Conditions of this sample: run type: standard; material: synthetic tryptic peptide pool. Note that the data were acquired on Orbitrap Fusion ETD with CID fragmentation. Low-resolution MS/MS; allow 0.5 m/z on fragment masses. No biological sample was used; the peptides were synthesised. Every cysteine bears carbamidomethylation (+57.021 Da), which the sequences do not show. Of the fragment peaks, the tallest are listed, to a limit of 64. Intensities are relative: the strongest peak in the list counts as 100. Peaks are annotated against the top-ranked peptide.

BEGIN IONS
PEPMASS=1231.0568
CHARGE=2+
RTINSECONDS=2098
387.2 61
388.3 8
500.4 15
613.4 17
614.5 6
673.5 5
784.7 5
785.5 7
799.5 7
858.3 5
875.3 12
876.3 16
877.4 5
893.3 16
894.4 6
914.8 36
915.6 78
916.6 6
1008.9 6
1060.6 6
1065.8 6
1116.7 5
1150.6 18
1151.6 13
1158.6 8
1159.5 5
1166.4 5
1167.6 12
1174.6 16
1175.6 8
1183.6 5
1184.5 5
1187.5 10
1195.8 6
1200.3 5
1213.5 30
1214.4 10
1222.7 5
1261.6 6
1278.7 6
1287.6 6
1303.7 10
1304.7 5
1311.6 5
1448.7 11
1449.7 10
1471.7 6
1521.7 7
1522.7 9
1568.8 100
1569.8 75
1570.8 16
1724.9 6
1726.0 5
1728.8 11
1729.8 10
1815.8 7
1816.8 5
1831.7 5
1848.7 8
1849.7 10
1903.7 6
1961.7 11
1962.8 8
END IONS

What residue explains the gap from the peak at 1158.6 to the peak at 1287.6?
Taking the difference yields 129.0, in agreement with glutamate (E), residue mass 129.0.

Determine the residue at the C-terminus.
R, arginine.

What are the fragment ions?
y(3): 387.2
y(4): 500.4
y(5): 613.4
y(7): 799.5
y(9): 1060.6
y(10): 1174.6
y(11): 1303.7
y(13): 1471.7
y(14): 1568.8
y(15): 1728.8
y(16): 1815.8
y(18)^2: 1008.9
y(19)^2: 1065.8
y(21)^2: 1195.8
b(8): 893.3
b(11): 1158.6
b(12): 1287.6
b(17): 1848.7
b(8)-18: 875.3
b(8)-17: 876.3
b(17)-17: 1831.7
y(3) M+1: 388.3
y(5) M+1: 614.5
b(8)-17 M+1: 877.4
b(8) M+1: 894.4
b(11) M+1: 1159.5
y(10) M+1: 1175.6
y(11) M+1: 1304.7
y(14) M+1: 1569.8
y(15) M+1: 1729.8
y(16) M+1: 1816.8
b(17) M+1: 1849.7

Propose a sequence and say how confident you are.
AMEINSSCPPAENNM[+15.9949]SVLIPDR (confidence 90%)

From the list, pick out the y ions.
y3, y4, y5, y7, y9, y10, y11, y13, y14, y15, y16, y18, y19 and y21.

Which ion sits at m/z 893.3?
m/z 893.3: b(8), the first 8 residues (AMEINSSC), charge 1+.

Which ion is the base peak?
The peak at m/z 1568.8 belongs to y(14), i.e. the last 14 residues (PPAENNMSVLIPDR), charge 1+.

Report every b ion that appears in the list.
b8, b11, b12 and b17.